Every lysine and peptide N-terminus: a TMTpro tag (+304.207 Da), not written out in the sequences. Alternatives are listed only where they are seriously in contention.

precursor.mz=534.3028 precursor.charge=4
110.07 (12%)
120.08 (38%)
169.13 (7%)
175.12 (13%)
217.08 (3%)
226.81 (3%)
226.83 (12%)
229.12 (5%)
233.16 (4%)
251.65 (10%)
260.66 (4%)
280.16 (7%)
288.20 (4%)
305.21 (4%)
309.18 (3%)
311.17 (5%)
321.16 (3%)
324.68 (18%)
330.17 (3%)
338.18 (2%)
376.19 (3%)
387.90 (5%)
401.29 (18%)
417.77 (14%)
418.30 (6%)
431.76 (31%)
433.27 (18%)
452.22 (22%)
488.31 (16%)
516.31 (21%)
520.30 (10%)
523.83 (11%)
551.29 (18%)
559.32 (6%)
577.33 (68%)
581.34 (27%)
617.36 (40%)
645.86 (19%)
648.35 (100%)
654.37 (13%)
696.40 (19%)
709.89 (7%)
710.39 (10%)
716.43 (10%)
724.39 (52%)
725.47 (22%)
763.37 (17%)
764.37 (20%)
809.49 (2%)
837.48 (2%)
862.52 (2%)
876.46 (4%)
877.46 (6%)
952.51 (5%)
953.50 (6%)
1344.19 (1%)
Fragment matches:
ion	m/z
y_5	617.36
b_5 2+	431.76
b_8 2+	581.34
b_4	725.47
y_4	516.31
b_9 2+	645.86
y_3	401.29
b_6 2+	488.31
y_1	175.12
Imm-H	110.07
b_7 2+	523.83
y_6	716.43
b_10 2+ M+1	710.39
b_10 2+	709.89
b_1	418.30
b_8 3+	387.90
intact tag	305.21
y_2	288.20
y_5 2+	309.18
int(TDI)	330.17
b_5	862.52
Match: LIGHHIADEQVTDILR
ID confidence: 0.99
Next best: none close
PTMs: only the fixed ones | Formula: C88[13C]7H157N25[15N]2O28 | Precursor mass error: -2.2 ppm | Share of listed intensity explained: 35% | Precursor neutral mass: 2133.182 Da | Residues whose order the peaks leave open: I2-H4
Likely also present: QSGFLDPVNYR (3+, m/z 533.95): y_2 338.18, y_3 452.22, b_2 520.30, y_4 551.29, b_3 577.33, y_5 648.35, b_4 724.39, y_6 763.37, b_5 837.48, y_7 876.46, b_6 952.51

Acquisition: Digestion of the proteins employed trypsin. The mass spectrometer used for acquisition was Orbitrap Fusion Lumos.